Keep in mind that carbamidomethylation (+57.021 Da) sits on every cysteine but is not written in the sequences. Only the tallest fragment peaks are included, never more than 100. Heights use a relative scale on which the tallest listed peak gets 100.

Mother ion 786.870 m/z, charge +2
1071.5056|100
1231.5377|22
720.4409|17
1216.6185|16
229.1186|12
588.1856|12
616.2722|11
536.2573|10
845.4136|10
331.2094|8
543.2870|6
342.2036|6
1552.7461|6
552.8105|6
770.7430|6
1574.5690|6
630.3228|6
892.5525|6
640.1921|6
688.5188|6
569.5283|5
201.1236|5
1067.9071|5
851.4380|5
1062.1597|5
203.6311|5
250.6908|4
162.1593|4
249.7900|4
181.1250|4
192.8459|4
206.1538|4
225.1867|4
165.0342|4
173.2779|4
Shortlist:
1) EVLCPESQSPN[+0.9840]GVR, 98%
Chemical formula: C64H105N19O25S; Calculated mass: 1571.7250 Da; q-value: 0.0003; Source protein: Ribosomal RNA processing protein 1 homolog B (RRP1B, Q14684); Protein positions: 152-165; Precursor neutral mass: 1571.725 Da; Order not shown by the fragments: E1-V2, P5-E6, S7-Q8, P10-N11, G12-R14
What each peak is: 331.2094 y3, 543.2870 y5, 630.3228 y6, 845.4136 y8, 1071.5056 y10, 536.2573 y10++, 1231.5377 y11, 616.2722 y11++, 229.1186 b2, 342.2036 b3, 201.1236 a2

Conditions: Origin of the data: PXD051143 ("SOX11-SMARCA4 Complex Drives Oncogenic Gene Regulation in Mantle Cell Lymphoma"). Sample from Homo sapiens. Experimental condition: strain: JVM2; material: nuclear protein extract; genotype: BioID2 only (control); treatment: doxycycline 0.1 ug/mL and biotin 50 uM; time: 24 h; extract: streptavidin pull-down of biotinylated proteins. The proteins had been digested by trypsin. Acquisition: HCD on Orbitrap Fusion Lumos.